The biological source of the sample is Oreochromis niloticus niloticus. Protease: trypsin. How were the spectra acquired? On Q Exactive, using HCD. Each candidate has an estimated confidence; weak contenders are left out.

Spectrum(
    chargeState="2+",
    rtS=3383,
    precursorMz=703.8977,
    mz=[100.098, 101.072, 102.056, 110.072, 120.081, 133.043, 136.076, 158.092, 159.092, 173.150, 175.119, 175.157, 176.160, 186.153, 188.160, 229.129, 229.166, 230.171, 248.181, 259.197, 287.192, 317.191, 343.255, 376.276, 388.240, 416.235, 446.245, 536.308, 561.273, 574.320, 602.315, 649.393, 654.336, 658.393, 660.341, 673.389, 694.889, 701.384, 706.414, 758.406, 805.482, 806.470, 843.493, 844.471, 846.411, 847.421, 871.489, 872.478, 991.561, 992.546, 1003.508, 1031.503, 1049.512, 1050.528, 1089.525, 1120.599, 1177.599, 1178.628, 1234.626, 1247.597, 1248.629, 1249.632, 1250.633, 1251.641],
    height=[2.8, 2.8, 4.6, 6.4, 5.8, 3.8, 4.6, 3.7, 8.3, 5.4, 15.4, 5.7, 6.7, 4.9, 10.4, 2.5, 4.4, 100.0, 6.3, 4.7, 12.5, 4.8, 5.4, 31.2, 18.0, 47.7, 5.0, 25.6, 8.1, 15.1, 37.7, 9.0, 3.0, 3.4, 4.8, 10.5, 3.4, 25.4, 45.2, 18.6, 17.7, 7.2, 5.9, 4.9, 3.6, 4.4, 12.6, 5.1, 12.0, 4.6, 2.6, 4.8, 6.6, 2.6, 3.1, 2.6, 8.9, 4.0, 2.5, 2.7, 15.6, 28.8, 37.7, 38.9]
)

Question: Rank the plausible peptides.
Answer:
#1 [+229.1629]-GEWVGLC[+57.0215]K[+229.1629] - 99%

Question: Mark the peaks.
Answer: 102.06 (immonium E), 133.04 (immonium C(cam)), 159.09 (immonium W), 230.17 (cleaved tag), 259.20 (a(1)), 287.19 (b(1)), 376.28 (y(1)), 388.24 (a(2)), 416.24 (b(2)), 536.31 (y(2)), 574.32 (a(3)), 602.32 (b(3)), 649.39 (y(3)), 673.39 (a(4)), 694.89 (precursor-H2O^2), 701.38 (b(4)), 706.41 (y(4)), 758.41 (b(5)), 805.48 (y(5)), 843.49 (a(6)), 871.49 (b(6)), 991.56 (y(6)), 1120.60 (y(7))

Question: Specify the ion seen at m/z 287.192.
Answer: That peak, m/z 287.192, is b(1): the first residue (G), charge 1+.

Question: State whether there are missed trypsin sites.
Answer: It has none.